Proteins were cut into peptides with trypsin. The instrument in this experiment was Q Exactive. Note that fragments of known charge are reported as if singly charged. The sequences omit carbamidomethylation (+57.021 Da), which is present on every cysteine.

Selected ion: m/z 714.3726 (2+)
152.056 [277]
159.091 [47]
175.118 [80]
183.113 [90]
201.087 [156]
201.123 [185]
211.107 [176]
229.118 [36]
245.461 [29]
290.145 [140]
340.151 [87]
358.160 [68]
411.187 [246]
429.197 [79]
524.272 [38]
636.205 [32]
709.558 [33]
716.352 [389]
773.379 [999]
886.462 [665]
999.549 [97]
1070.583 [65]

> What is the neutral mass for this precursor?
That works out to 1426.731 Da: (m/z − 1.00728) × 2.

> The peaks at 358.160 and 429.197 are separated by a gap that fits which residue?
The observed gap, 71.037, agrees with the residue mass of alanine (A), 71.037.

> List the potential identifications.
EVEALLGPLTDDR (firm)

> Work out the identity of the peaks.
175.118	y1
201.087	internal EA
201.123	a2
211.107	b2-H2O
229.118	b2
290.145	y2
340.151	b3-H2O
358.160	b3
411.187	b4-H2O
429.197	b4
524.272	b5-H2O
716.352	y6
773.379	y7
886.462	y8
999.549	y9
1070.583	y10

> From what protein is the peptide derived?
U5 small nuclear ribonucleoprotein 200 kDa helicase (snrp-200, Q9U2G0), residues 151 to 163.